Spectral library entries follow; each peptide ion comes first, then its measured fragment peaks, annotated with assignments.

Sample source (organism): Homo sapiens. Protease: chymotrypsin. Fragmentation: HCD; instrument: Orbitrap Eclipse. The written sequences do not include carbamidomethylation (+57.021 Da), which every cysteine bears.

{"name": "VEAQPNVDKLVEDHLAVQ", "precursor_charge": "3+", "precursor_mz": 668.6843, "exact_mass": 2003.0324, "masses": [120.080, 129.102, 130.050, 136.075, 147.076, 165.055, 181.564, 182.081, 183.076, 200.103, 201.123, 207.113, 212.103, 229.118, 246.145, 281.070, 282.181, 293.113, 300.155, 311.173, 317.183, 319.140, 342.177, 394.154, 426.198, 465.192, 473.223, 518.226, 554.292, 560.292, 574.292, 616.831, 630.833, 665.323, 666.351, 715.885, 721.871, 722.374, 730.379, 765.900, 766.428, 771.403, 780.412, 788.919, 789.422, 810.332, 811.396, 830.425, 844.438, 864.390, 880.451, 888.463, 910.460, 991.408, 1009.434, 1021.531, 1023.540, 1027.441, 1110.583, 1120.582, 1260.656, 1261.656, 1331.687, 1576.821], "heights": [19, 17, 19, 34, 46, 12, 22, 26, 13, 27, 90, 16, 23, 100, 21, 29, 16, 41, 23, 13, 20, 12, 13, 48, 18, 41, 11, 19, 13, 13, 23, 13, 22, 14, 68, 33, 11, 12, 11, 19, 54, 14, 11, 45, 48, 16, 11, 11, 14, 16, 14, 16, 13, 14, 13, 12, 14, 14, 13, 14, 11, 13, 24, 15], "label": ["", "", "y1-NH3", "", "y1", "", "", "", "", "", "a2", "", "", "b2", "y2", "", "", "", "b3", "internal-PNV", "y3", "", "", "", "internal-EAQP", "", "", "", "internal-PNVDK", "", "", "", "", "y6-NH3", "", "", "", "", "", "", "", "", "y14-NH3²⁺", "y14²⁺", "y14²⁺+i", "", "y7", "", "b15²⁺", "", "", "y16²⁺", "y8", "", "", "", "y9", "", "", "", "", "", "", "y14"]}
Conf.: firm, 98%

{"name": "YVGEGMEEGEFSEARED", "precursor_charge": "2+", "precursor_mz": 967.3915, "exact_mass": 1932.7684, "masses": [129.102, 136.075, 157.097, 159.076, 161.074, 181.555, 181.575, 187.071, 189.069, 235.144, 244.093, 259.093, 261.090, 263.139, 273.160, 281.070, 281.124, 298.098, 299.134, 301.155, 316.114, 318.113, 320.160, 342.128, 355.123, 375.127, 398.201, 419.189, 426.154, 428.174, 472.235, 486.167, 487.220, 490.226, 544.238, 561.273, 592.251, 619.267, 633.220, 706.300, 853.367, 878.401, 906.386, 982.410, 1021.408, 1039.431, 1150.461, 1168.474, 1261.476, 1279.507, 1297.516, 1350.639, 1377.753, 1428.554, 1461.716, 1462.694, 1467.538, 1468.553, 1485.576, 1507.794, 1510.634, 1614.622, 1653.625, 1671.636], "heights": [3, 63, 4, 5, 3, 10, 8, 15, 7, 100, 28, 5, 5, 26, 6, 5, 5, 12, 15, 5, 5, 7, 20, 4, 5, 5, 5, 12, 6, 3, 8, 4, 4, 38, 3, 6, 3, 10, 3, 35, 44, 4, 4, 15, 6, 95, 15, 65, 5, 18, 70, 4, 6, 20, 7, 6, 5, 6, 70, 7, 5, 10, 10, 94], "label": ["internal-VG-CO", "Y immonium", "internal-VG", "internal-GE-CO", "internal-GM-CO", "", "", "internal-GE", "internal-GM", "a2", "internal-GEG", "internal-EE", "internal-ME", "b2", "", "", "", "", "", "", "internal-EEG", "internal-EGM", "b3", "", "", "", "", "y3", "", "", "", "", "", "y4", "", "", "", "y5", "", "y6", "y7", "", "", "y8", "", "y9", "y10-H2O", "y10", "", "y11-H2O", "y11", "", "", "y12", "", "", "", "y13-NH3", "y13", "", "", "y14", "y15-H2O", "y15"]}
Conf.: firm, 99%

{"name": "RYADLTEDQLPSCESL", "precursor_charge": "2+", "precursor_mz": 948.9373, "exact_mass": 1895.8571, "masses": [132.101, 133.042, 181.565, 185.091, 186.086, 199.070, 201.123, 212.066, 219.134, 229.092, 236.103, 248.070, 262.084, 273.118, 290.080, 300.155, 315.144, 316.129, 327.112, 333.159, 343.106, 345.123, 359.103, 359.176, 360.133, 373.151, 377.112, 383.155, 386.203, 428.201, 460.182, 464.144, 473.217, 474.165, 490.196, 506.236, 508.205, 526.192, 543.198, 560.249, 561.196, 590.292, 619.318, 674.288, 692.291, 711.275, 720.370, 728.310, 805.376, 849.410, 892.450, 964.437, 1064.505, 1092.495, 1100.469, 1160.565, 1177.584, 1188.538, 1205.578, 1228.552, 1356.633, 1362.657, 1389.657, 1390.674], "heights": [5, 7, 10, 7, 6, 5, 7, 5, 7, 55, 4, 8, 5, 10, 19, 5, 5, 7, 19, 6, 11, 17, 4, 4, 70, 5, 15, 14, 7, 4, 4, 5, 15, 25, 5, 30, 8, 4, 7, 6, 14, 5, 7, 8, 47, 5, 7, 4, 8, 10, 4, 57, 8, 46, 5, 8, 100, 5, 66, 7, 6, 4, 5, 5], "label": ["y1", "C(cam) immonium", "", "", "", "", "y2-H2O", "", "y2", "", "", "", "", "", "", "internal-ADL", "", "", "internal-PSC-H2O", "", "", "internal-PSC", "internal-SCE-H2O", "", "", "", "internal-SCE", "", "", "", "", "internal-SCES", "", "internal-PSCE", "y4-H2O", "b4", "y4", "", "", "", "internal-PSCES", "", "b5", "y6-H2O", "y6", "", "b6", "", "y7", "b7", "", "b8", "a9", "b9", "", "", "a10", "", "b10", "", "", "", "b12", ""]}
Conf.: firm, 99%